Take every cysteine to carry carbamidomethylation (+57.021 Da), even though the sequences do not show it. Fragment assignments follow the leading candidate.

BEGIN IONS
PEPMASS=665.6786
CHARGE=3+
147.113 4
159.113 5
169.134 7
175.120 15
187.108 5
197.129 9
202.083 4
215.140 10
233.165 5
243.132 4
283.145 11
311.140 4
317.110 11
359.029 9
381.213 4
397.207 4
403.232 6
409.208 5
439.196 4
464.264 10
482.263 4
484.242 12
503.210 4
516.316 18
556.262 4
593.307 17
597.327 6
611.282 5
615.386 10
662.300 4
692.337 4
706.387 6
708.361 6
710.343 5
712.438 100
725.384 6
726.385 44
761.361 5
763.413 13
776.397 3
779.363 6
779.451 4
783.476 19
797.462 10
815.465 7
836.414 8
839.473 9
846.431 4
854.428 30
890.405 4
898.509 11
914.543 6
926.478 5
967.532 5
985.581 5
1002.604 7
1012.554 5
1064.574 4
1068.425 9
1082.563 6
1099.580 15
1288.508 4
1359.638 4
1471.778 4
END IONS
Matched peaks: 175.120 = y1+ +R, 403.232 = y3+ +LD, 516.316 = y4+ +L, 615.386 = y5+ +V, 712.438 = y6+ +P, 783.476 = y7+ +A, 898.509 = y8+ +D, 1012.554 = y9+ +N, 1099.580 = y10+ +S, 311.140 = b2+ +YF, 439.196 = b3+ +Q, 611.282 = b5+ +TA, 692.337 = b6-H2O+, 283.145 = a2+, 159.113 = int VS-CO, 169.134 = int PV-CO, 187.108 = int VS, 197.129 = int PV, 202.083 = int SN, 317.110 = int SND
Proposed peptide: YFQTAVSVSNDAPVLLDR [almost certain, 99%]
Elemental formula: C89H139N23O29
Precursor mass error: +1.5 ppm
Share of listed intensity explained: 45%
Bond coverage: 12 of 17
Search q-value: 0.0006
Stretches of unproven order: Y1-F2, T4-A5, V6-V8, L16-D17

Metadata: The sample was sourced from Enterobacter cloacae. The sample: strain: ATCC 23355; material: cell lysate; extract: streptavidin enrichment of click-labelled proteins. Proteolysis: trypsin. MS instrument: Q Exactive Plus. Peaks come from MaxQuant's processed lists, in which most multiply charged fragments are given as 1+.